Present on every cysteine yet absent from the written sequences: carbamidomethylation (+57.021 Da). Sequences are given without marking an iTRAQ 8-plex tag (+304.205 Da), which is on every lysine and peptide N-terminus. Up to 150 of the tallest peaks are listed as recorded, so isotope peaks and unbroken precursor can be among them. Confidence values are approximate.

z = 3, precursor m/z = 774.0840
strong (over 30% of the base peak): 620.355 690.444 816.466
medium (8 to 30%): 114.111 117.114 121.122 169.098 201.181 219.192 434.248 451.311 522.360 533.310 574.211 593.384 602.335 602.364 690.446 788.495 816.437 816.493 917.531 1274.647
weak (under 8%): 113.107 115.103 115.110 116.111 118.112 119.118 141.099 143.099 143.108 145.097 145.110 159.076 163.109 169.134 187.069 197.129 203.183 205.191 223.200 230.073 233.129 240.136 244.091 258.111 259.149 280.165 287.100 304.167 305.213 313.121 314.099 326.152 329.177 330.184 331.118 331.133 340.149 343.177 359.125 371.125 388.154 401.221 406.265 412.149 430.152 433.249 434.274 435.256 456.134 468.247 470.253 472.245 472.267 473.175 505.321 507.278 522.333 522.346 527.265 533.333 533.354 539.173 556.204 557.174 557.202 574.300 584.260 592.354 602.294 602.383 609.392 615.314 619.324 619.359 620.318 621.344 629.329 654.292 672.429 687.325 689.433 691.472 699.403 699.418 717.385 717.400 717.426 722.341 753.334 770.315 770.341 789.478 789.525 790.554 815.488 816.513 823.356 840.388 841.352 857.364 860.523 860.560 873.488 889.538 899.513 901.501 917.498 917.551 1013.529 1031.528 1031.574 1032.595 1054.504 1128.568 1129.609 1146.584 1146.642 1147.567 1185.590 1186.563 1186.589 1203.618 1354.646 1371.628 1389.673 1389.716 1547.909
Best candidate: EVSPVTNDGADAAVPAAK 0.99
Formula: C86[13C]14H166N26[15N]2O34
Calculated mass: 2319.2532 Da
Bonds covered: 17 of 17
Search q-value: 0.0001
Species: Arachis hypogaea
Observed mass: 2319.230 Da
Assigned peaks: tag reporter at 113.107 | tag reporter at 114.111 | tag reporter at 115.103 | tag reporter at 115.110 | tag reporter at 116.111 | tag reporter at 117.114 | tag reporter at 118.112 | tag reporter at 119.118 | tag reporter at 121.122 | int. AD-CO at 159.076 | int. PA at 169.098 | int. PV-CO at 169.134 | int. AD at 187.069 | int. PV at 197.129 | int. PAA at 240.136 | int. DGA at 244.091 | int. NDG at 287.100 | whole tag at 305.213 | a1 at 406.265 | b1 at 434.248 | b1 13C at 435.256 | y1 at 451.311 | a2 at 505.321 | y2 at 522.360 | b2 at 533.333 | a3 at 592.354 | y3 at 593.384 | b3-H2O at 602.335 | b3 at 620.355 | y4 at 690.444 | b4-H2O at 699.403 | b4 at 717.400 | y5 at 789.525 | b5 at 816.466 | y6 at 860.560 | b6-H2O at 899.513 | b6 at 917.531 | b7 at 1031.574 | b8-H2O at 1128.568 | b8 at 1146.584 | b9-H2O at 1185.590 | b9-H2O 13C at 1186.589 | b9 at 1203.618 | b10 at 1274.647 | b11 at 1389.673

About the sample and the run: Material from Arachis hypogaea was analysed. Recorded for this sample: run type: fraction series; material: shell; extract: high-pH reversed-phase peptide fraction; itraq channels: mixed treatment conditions. Protein digestion was performed with trypsin. Mass spectrometer used: TripleTOF 5600.